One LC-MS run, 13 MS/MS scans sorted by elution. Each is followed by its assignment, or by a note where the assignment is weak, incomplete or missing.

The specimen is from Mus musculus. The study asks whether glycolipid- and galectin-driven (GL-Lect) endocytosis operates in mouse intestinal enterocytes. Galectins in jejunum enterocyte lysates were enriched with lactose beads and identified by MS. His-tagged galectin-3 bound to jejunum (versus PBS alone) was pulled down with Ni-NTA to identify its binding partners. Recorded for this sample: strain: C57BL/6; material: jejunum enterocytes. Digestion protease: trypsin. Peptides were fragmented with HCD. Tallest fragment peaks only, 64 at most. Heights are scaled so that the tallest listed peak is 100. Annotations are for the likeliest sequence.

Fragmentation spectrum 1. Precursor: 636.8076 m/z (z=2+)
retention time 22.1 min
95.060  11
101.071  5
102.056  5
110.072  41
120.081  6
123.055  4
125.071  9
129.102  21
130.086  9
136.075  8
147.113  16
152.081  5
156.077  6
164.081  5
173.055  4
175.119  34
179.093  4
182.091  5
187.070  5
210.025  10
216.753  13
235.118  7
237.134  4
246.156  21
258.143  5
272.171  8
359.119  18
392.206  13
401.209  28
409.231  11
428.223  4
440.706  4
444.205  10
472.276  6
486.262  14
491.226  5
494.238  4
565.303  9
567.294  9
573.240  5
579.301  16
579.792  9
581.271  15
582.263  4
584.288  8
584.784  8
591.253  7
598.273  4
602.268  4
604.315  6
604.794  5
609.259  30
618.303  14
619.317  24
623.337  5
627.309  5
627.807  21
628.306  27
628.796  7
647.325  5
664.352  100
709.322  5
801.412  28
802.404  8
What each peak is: 175.12 = y1 +R, 409.23 = y3 +PH, 567.29 = y5 +SA, 664.35 = y6 +P, 801.41 = y7 +H, 401.21 = y7^2, 486.26 = y9^2 +GI, 173.06 = b2 +DG, 359.12 = b4 +EG, 609.26 = b6 +IH, 392.21 = y3-17, 647.33 = y6-17, 591.25 = b6-18, 581.27 = a6, 627.81 = prec-18^2, 187.07 = internal-GE, 235.12 = internal-HP, 102.06 = immonium E, 110.07 = immonium H, 628.31 = prec-18^2+i
Assignment: DGEGIHPSAPHR (0.99)
Modified residues: none
Precursor mass error: -0.0 ppm
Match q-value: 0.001
Species: Mus musculus
Specificity: one end was not made by the enzyme
Order not fixed by the main ion series: D1-G2, S8-A9, P10-H11

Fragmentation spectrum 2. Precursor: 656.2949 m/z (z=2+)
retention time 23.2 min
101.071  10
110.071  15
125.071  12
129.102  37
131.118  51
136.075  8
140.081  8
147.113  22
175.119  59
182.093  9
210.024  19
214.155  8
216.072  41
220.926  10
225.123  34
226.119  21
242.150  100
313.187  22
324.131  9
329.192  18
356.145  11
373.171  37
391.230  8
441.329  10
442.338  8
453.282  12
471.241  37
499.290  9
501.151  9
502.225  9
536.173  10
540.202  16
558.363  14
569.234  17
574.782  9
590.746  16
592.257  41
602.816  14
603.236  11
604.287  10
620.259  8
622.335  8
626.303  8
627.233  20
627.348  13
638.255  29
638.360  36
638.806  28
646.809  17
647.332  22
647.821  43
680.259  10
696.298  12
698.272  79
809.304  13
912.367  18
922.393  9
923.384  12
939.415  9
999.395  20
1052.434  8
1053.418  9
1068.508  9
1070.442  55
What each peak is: 373.17 = y3 +PQE, 696.30 = y6 +GHE, 912.37 = y8 +SE, 999.40 = y9 +S, 1070.44 = y10 +A, 242.15 = b2 +LQ, 313.19 = b3 +A, 939.42 = b9, 356.15 = y3-17, 1052.43 = y10-18, 1053.42 = y10-17, 590.75 = y11-18^2, 225.12 = b2-17, 922.39 = b9-17, 214.16 = a2, 324.13 = internal-EGH, 101.07 = immonium Q, 110.07 = immonium H
Assignment: LQASSEGHEPQE (0.85); else anything else (0.15)
Modified residues: none
Precursor mass error: +1.0 ppm
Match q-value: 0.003
Species: Mus musculus
Specificity: one end was not made by the enzyme
Order not fixed by the main ion series: L1-Q2, S5-E6, G7-E9, P10-E12

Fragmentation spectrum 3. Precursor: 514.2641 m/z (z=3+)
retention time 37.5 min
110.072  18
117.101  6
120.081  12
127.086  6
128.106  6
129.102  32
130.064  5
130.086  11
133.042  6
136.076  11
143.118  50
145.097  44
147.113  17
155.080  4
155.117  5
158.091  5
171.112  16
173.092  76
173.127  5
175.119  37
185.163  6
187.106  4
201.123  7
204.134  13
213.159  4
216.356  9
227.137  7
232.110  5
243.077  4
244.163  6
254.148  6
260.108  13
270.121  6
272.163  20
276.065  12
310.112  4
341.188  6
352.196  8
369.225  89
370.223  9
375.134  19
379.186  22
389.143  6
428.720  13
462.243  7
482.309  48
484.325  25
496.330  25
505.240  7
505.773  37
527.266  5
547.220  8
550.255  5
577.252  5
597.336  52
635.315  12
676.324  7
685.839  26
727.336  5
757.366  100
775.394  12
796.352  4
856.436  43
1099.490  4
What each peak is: 147.11 = y1 +K, 204.13 = y2 +G, 341.19 = y3 +H, 527.27 = y4 +W, 550.26 = y9^2, 635.32 = y11^2 +GI, 685.84 = y12^2 +T, 171.11 = b2 +GI, 272.16 = b3 +T, 129.10 = y1-18, 130.09 = y1-17, 187.11 = y2-17, 254.15 = b3-18, 143.12 = a2, 244.16 = a3, 110.07 = immonium H
Assignment: GITGIEDKEAWHGK (0.99)
Modified residues: none
Precursor mass error: +1.5 ppm
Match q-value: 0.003
Species: Mus musculus
Order not fixed by the main ion series: G1-I2, G4-I5, E6-A10

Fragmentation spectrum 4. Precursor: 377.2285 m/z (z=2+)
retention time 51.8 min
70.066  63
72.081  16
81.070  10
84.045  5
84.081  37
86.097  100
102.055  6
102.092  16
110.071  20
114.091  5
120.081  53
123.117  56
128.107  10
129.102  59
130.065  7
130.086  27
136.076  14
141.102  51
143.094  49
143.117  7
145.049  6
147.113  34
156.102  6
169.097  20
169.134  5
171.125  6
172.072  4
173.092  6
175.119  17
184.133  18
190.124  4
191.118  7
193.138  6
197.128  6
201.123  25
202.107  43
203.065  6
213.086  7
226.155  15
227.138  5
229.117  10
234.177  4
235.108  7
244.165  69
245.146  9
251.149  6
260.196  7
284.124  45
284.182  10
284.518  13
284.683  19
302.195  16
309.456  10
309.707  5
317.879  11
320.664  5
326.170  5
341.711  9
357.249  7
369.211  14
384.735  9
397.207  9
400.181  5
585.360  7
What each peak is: 147.11 = y1 +K, 244.17 = y2 +P, 357.25 = y3 +L, 585.36 = y5 +DI, 169.10 = b2 +[Delta:H(2)C(2)]-AA, 284.12 = b3 +D, 397.21 = b4 +I, 129.10 = y1-18, 130.09 = y1-17, 226.16 = y2-18, 227.14 = y2-17, 141.10 = a2, 369.21 = a4, 70.07 = immonium P, 84.08 = immonium K-17, 86.10 = immonium L/I
Assignment: [Delta:H(2)C(2)]-AADILPK (0.85); else anything else (0.15)
Modified residues: an acetaldehyde adduct on the N-terminus
Precursor mass error: -1.1 ppm
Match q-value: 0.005
Species: Mus musculus
Order not fixed by the main ion series: A1-A2

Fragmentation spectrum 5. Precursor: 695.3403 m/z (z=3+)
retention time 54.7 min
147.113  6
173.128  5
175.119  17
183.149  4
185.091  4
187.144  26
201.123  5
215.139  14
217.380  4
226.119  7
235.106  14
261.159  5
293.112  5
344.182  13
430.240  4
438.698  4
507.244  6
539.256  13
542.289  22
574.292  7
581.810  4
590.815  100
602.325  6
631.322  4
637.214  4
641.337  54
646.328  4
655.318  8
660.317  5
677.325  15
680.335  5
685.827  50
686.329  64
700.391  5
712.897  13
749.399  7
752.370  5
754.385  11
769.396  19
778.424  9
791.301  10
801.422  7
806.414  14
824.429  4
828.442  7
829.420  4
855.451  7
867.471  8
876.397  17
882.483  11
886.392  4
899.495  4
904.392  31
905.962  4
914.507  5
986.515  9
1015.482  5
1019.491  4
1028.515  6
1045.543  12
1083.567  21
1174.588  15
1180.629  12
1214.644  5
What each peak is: 175.12 = y1 +R, 700.39 = y5, 828.44 = y7 +GA, 899.50 = y8 +A, 986.52 = y9 +S, 1083.57 = y10 +P, 542.29 = y10^2, 1180.63 = y11 +P, 590.82 = y11^2, 791.30 = b7, 904.39 = b8 +I, 581.81 = y11-18^2, 539.26 = b5-98, 806.41 = b8-98, 886.39 = b8-18, 876.40 = a8
Assignment: TPRDS[Phospho]PGIPPSAGAHQLFR (0.75); else T[Phospho]PRDSPGIPPSAGAHQLFR (0.25)
Species: Mus musculus

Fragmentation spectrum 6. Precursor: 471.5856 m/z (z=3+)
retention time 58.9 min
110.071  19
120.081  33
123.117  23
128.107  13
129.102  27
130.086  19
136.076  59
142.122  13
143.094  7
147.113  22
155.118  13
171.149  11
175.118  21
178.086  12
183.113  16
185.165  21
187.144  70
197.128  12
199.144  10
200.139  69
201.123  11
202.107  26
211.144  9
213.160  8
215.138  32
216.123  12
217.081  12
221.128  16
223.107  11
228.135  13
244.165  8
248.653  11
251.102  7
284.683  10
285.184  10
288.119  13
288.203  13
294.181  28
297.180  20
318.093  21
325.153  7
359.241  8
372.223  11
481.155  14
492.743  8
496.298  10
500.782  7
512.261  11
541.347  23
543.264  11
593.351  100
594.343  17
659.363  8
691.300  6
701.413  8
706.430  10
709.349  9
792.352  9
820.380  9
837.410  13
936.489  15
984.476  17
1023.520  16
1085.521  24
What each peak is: 147.11 = y1 +K, 294.18 = y2 +F, 709.35 = y5 +D[Carbamidomethyl]KD, 837.41 = y6 +Q, 984.48 = y7 +F, 492.74 = y7^2, 1085.52 = y8 +T, 543.26 = y8^2, 215.14 = b2 +IT, 129.10 = y1-18, 130.09 = y1-17, 820.38 = y6-17, 197.13 = b2-18, 187.14 = a2, 120.08 = immonium F
Assignment: ITITFQD[Carbamidomethyl]KDFK (0.35); else ITITFQDKD[Carbamidomethyl]FK (0.35); else ITITFQDK[Carbamidomethyl]DFK (0.10); else anything else (0.20)

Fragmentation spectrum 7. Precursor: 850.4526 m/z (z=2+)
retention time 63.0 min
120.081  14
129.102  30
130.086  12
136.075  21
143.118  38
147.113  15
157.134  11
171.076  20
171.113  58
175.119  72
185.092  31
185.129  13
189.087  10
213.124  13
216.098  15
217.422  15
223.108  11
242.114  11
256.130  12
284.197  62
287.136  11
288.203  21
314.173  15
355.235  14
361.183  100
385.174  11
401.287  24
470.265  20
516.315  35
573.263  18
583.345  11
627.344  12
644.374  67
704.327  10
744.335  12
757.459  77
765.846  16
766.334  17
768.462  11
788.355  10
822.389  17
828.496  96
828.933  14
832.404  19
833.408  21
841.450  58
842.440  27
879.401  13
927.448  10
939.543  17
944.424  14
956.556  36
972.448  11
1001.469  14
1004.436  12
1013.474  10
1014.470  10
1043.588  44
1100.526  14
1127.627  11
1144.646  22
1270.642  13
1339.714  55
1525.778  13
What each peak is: 175.12 = y1 +R, 361.18 = y3 +GE, 573.26 = y5 +PD, 213.12 = b2 +[Acetyl]-VA, 314.17 = b3 +T, 470.27 = b5 +VG, 583.35 = b6 +L, 1127.63 = b11, 1339.71 = b13 +PD, 1525.78 = b15 +GE, 287.14 = y2-17, 1001.47 = y9-17, 1100.53 = y10-17, 1270.64 = y12-17, 185.13 = a2, 841.45 = prec-18^2
Assignment: [Acetyl]-VATVGLVTSTRPDGER (0.35); else anything else (0.65)

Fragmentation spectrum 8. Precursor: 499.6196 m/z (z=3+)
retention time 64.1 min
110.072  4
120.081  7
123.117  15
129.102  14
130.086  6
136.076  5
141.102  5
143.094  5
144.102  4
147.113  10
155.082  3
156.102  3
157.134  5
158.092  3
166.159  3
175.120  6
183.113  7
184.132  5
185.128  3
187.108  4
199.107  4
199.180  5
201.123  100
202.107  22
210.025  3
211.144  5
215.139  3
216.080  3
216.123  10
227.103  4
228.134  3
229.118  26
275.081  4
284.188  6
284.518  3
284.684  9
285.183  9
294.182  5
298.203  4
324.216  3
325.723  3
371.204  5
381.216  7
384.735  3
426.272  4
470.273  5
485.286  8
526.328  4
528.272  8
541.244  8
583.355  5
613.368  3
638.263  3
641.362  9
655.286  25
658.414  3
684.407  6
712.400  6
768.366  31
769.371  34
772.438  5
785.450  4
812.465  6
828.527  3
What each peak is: 147.11 = y1 +K, 371.20 = y3 +SH, 470.27 = y4 +V, 583.36 = y5 +L, 684.41 = y6 +T, 785.45 = y7 +T, 485.29 = y9^2 +IA, 528.27 = b4, 641.36 = b5 +I, 712.40 = b6 +A, 129.10 = y1-18, 130.09 = y1-17, 613.37 = a5, 110.07 = immonium H
Assignment: [Acetyl]-RLESIATTLVSHK (0.35); else anything else (0.65)

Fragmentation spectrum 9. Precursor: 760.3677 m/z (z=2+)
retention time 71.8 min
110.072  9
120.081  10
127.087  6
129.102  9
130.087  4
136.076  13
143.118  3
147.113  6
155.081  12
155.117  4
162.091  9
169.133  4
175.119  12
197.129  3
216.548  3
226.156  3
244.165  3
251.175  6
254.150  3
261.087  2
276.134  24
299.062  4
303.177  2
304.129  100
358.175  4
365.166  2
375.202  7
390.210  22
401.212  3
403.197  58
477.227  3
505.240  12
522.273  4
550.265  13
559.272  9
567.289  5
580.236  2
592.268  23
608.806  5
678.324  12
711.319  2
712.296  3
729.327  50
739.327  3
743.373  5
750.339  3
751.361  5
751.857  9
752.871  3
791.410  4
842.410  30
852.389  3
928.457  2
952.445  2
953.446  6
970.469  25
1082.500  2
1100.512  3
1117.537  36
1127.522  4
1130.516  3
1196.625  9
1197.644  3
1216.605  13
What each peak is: 175.12 = y1 +R, 303.18 = y2 +Q, 390.21 = y3 +S, 505.24 = y4 +D, 592.27 = y5 +S, 729.33 = y6 +H, 365.17 = y6^2, 842.41 = y7 +I, 970.47 = y8 +Q, 1117.54 = y9 +F, 559.27 = y9^2, 1216.61 = y10 +V, 608.81 = y10^2, 304.13 = b2 +[Delta:H(2)C(2)]-YN, 403.20 = b3 +V, 550.27 = b4 +F, 678.32 = b5 +Q, 791.41 = b6 +I, 1130.52 = b9 +HSD, 711.32 = y6-18, 712.30 = y6-17, 953.45 = y8-17, 477.23 = y8-17^2, 1100.51 = y9-17, 162.09 = a1, 276.13 = a2, 375.20 = a3, 522.27 = a4, 751.36 = prec-18^2, 751.86 = prec-17^2, 110.07 = immonium H, 120.08 = immonium F, 136.08 = immonium Y
Assignment: [Delta:H(2)C(2)]-YNVFQIHSDSQR (0.90)
Modified residues: an acetaldehyde adduct on the N-terminus
Precursor mass error: -0.5 ppm
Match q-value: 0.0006
Species: Mus musculus
Order not fixed by the main ion series: Y1-N2

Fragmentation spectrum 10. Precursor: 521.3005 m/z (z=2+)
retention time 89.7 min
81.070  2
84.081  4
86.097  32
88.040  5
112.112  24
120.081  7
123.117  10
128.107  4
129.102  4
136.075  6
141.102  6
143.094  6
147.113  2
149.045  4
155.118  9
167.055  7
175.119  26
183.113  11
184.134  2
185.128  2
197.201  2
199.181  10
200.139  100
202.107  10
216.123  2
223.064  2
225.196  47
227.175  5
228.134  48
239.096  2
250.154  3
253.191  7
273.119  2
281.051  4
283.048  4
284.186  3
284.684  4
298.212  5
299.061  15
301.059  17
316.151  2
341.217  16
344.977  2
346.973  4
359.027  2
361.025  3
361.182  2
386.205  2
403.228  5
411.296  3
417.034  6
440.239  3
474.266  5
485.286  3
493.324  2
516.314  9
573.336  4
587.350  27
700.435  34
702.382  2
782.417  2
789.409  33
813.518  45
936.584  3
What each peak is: 175.12 = y1 +R, 361.18 = y3 +GE, 474.27 = y4 +I, 573.34 = y5 +V, 702.38 = y6 +E, 789.41 = y7 +S, 253.19 = b2 +[Delta:H(2)C(2)]-LI, 386.21 = y7-18^2, 112.11 = a1, 225.20 = a2, 316.15 = internal-SEV, 86.10 = immonium L/I
Assignment: [Delta:H(2)C(2)]-LISEVIGER (0.85); else anything else (0.15)
Modified residues: an acetaldehyde adduct on the N-terminus
Precursor mass error: -0.2 ppm
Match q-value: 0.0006
Species: Mus musculus
Order not fixed by the main ion series: L1-I2, G7-E8

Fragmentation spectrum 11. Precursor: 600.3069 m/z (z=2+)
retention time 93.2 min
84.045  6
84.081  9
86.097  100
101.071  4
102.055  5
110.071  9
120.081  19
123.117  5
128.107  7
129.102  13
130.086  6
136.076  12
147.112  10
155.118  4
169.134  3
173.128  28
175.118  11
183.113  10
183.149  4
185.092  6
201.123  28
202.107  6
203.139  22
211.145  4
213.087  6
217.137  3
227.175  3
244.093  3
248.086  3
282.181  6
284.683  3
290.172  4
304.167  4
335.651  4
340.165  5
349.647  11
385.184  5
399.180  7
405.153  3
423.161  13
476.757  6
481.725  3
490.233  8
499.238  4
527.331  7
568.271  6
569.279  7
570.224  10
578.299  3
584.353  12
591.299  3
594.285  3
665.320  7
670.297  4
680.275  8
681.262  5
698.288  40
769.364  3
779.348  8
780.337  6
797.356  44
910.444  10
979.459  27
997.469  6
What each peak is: 203.14 = y2 +LA, 290.17 = y3 +S, 423.16 = b3 +[Acetyl]-ENH, 570.22 = b4 +F, 698.29 = b5 +Q, 349.65 = b5^2, 797.36 = b6 +V, 399.18 = b6^2, 910.44 = b7 +L, 997.47 = b8 +S, 499.24 = b8^2, 405.15 = b3-18, 680.28 = b5-18, 681.26 = b5-17, 779.35 = b6-18, 780.34 = b6-17, 979.46 = b8-18, 490.23 = b8-18^2, 670.30 = a5, 769.36 = a6, 591.30 = prec-18^2, 173.13 = internal-LS-28, 183.11 = internal-LS-18, 201.12 = internal-LS, 84.05 = immonium E-18, 86.10 = immonium L/I, 101.07 = immonium Q, 102.06 = immonium E, 110.07 = immonium H, 120.08 = immonium F
Assignment: [Acetyl]-ENHFQVLSLA (0.85); else anything else (0.15)
Modified residues: acetylation on the N-terminus
Precursor mass error: +0.8 ppm
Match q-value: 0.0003
Species: Mus musculus
Order not fixed by the main ion series: E1-H3, L9-A10

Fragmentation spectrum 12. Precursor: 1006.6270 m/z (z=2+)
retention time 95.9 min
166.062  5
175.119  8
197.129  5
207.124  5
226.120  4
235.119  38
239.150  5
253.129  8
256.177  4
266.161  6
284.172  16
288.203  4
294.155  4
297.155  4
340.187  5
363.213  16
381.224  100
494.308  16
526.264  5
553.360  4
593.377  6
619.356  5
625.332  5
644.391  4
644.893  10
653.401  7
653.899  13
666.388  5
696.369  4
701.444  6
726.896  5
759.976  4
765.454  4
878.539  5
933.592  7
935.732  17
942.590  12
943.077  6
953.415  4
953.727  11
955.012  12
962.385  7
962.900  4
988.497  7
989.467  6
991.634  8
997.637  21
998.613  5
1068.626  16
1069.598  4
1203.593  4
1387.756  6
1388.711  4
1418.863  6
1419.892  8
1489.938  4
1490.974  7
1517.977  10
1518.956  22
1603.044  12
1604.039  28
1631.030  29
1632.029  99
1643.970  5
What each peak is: 284.17 = y2 +HK, 381.22 = y3 +P, 494.31 = y4 +L, 593.38 = y5 +V, 256.18 = b2 +VR, 666.39 = b6, 765.45 = b7 +V, 878.54 = b8 +L, 991.63 = b9 +I, 653.40 = b12^2 +LNS, 1418.86 = b13 +I, 1631.03 = b15 +VL, 266.16 = y2-18, 363.21 = y3-18, 239.15 = b2-17, 644.39 = b12-18^2, 644.89 = b12-17^2, 653.90 = b12^2+i, 1632.03 = b15+i
Assignment: VRIPAEVLILNSIVLPHK via the M+1 peak (0.99)
Modified residues: none
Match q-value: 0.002
Species: Mus musculus
Order not fixed by the main ion series: V1-R2, I3-E6, L10-S12, H17-K18

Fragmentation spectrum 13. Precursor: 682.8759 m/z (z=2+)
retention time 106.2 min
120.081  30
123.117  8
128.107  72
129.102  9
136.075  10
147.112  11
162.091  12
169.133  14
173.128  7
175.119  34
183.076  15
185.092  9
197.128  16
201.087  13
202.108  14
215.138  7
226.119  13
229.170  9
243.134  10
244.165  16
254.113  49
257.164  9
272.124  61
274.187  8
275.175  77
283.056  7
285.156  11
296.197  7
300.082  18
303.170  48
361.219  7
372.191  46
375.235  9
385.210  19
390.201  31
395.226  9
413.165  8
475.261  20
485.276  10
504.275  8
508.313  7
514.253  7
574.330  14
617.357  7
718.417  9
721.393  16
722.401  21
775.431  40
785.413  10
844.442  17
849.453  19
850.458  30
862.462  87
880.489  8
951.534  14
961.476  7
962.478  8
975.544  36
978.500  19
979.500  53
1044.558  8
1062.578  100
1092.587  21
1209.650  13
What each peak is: 175.12 = y1 +R, 274.19 = y2 +V, 375.24 = y3 +T, 504.28 = y4 +E, 617.36 = y5 +L, 775.43 = y7 +GT, 862.46 = y8 +S, 975.54 = y9 +L, 1062.58 = y10 +S, 1209.65 = y11 +F, 303.17 = b2 +[Acetyl]-IF, 390.20 = b3 +S, 1044.56 = y10-18, 285.16 = b2-18, 372.19 = b3-18, 485.28 = b4-18, 128.11 = a1, 275.18 = a2, 197.13 = internal-TL-18, 215.14 = internal-TL, 243.13 = internal-LE, 120.08 = immonium F
Assignment: [Acetyl]-IFSLSGTLETVR (0.85); else anything else (0.15)
Modified residues: acetylation on the N-terminus
Precursor mass error: +1.8 ppm
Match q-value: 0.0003
Species: Mus musculus
Order not fixed by the main ion series: G6-T7